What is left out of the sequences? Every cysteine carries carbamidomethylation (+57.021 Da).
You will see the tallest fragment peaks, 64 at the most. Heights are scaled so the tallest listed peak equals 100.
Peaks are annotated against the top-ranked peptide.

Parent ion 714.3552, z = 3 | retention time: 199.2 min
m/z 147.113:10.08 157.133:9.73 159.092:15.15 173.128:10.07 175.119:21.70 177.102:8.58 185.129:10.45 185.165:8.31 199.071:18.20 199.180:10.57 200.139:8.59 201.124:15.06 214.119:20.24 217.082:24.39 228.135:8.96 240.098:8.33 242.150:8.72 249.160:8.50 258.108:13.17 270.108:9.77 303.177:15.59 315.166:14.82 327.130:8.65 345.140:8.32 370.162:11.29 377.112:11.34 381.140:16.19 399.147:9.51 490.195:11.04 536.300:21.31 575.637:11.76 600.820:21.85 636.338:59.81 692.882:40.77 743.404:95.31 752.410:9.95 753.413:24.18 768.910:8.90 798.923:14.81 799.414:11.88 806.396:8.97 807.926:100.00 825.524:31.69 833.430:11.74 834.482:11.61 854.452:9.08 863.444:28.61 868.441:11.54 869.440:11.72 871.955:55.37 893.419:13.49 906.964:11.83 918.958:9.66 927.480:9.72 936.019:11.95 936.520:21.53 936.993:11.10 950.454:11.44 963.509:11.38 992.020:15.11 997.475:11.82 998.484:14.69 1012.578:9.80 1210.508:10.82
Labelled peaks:
* 175.12 = y1 +R
* 303.18 = y2 +Q
* 536.30 = y8^2+
* 600.82 = y9^2+ +E
* 636.34 = y10^2+ +A
* 692.88 = y11^2+ +L
* 743.40 = y12^2+ +T
* 807.93 = y13^2+ +E
* 871.96 = y14^2+ +Q
* 270.11 = b3 +(pyro)-QAS
* 399.15 = b4 +E
* 798.92 = y13-18^2+
* 799.41 = y13-17^2+
* 863.44 = y14-17^2+
* 381.14 = b4-18
* 157.13 = int(LA-28)
* 185.13 = int(LA)
* 199.07 = int(SE-18)
* 217.08 = int(SE)
* 240.10 = int(EQ-18)
* 258.11 = int(EQ)
* 327.13 = int(SEQ-18)
* 345.14 = int(SEQ)
Leading candidate: (pyro)-QASEQETLAELRQELEQR
Certainty: very high
Lower-ranked matches: none
Mods: cyclisation to pyroglutamate on the N-terminus
Formula: C88H145N27O35
Calculated mass: 2140.0396 Da
Precursor error: +1.9 ppm
Intensity explained: 55%
Bond coverage: 10 of 17
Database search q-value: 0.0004
Residues the ladder does not order: Q1-S3, L11-E16

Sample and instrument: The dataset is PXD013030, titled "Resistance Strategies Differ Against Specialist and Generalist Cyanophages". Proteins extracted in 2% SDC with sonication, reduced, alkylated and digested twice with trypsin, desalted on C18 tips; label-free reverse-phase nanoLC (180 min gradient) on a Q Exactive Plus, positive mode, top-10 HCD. The sample: organism: Synechococcus; treatment: cyanophage infection. The proteins were cleaved with trypsin. The technique used to fragment the peptides was HCD.